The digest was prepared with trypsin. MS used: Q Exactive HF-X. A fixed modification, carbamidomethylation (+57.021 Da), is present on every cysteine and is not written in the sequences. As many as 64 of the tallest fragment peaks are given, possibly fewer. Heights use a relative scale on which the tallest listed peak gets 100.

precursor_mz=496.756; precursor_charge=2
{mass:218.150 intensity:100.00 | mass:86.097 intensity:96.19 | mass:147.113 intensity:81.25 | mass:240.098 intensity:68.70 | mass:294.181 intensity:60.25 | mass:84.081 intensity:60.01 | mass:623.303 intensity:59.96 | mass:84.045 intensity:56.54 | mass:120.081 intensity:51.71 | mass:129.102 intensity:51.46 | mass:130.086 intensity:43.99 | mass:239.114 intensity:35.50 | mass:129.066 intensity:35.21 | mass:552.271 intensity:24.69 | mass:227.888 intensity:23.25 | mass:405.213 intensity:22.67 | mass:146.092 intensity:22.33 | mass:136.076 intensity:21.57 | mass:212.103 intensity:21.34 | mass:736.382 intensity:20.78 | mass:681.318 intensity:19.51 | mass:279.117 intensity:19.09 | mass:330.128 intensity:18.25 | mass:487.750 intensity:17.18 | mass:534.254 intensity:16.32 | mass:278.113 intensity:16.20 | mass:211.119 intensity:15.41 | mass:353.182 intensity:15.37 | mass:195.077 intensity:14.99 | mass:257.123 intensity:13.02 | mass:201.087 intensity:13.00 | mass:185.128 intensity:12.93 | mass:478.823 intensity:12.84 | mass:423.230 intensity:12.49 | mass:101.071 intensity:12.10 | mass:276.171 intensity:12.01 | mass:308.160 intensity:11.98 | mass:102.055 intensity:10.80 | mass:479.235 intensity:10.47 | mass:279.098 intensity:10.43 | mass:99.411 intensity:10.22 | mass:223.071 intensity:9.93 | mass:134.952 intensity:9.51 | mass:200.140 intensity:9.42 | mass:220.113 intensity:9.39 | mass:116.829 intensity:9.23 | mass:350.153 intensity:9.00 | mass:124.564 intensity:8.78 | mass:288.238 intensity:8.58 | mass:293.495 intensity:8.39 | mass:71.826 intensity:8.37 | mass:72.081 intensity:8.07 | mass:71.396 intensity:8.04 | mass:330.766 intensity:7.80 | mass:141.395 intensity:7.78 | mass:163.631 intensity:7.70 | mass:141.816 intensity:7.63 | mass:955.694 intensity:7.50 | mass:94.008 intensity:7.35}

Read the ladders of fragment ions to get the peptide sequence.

A precursor at m/z 496.756 with charge 2+ means a neutral mass of 991.497 Da.

In the y series, reading runs from the C-terminus and begins at water plus a proton (19.018):
y1 147.113: +128.095 = K
y2 294.181: +147.068 = F
y3 423.230: +129.049 = E
y4 552.271: +129.041 = E
y5 623.303: +71.032 = A
y6 736.382: +113.079 = L/I
Beyond the last y ion, up to the whole peptide (MH+): 256.12 = tentatively Q + Q

So far the sequence reads [256.12]LAEEFK, with masses in place of the unread parts. Mass does not tell L from I, so L stands for either.

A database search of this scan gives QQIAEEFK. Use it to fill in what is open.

Gap 256.12 -> QQ (256.117)
Calculated mass 991.497 Da; observed 991.497 Da.

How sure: 0.99
Peak assignments: {"imm. E-H2O": 84.05, "imm. K-NH3": 84.08, "imm. L/I": 86.10, "a1": 101.07, "imm. E": 102.06, "imm. F": 120.08, "y1-H2O": 129.10, "y1-NH3": 130.09, "y1": 147.11, "int. IA": 185.13, "int. AE": 201.09, "b2-H2O": 239.11, "b2-NH3": 240.10, "b2": 257.12, "y2-H2O": 276.17, "y2": 294.18, "int. AEE": 330.13, "b3-NH3": 353.18, "y3-H2O": 405.21, "y3": 423.23, "precursor-H2O++": 487.75, "y4-H2O": 534.25, "y4": 552.27, "y5": 623.30, "b6-H2O": 681.32, "y6": 736.38}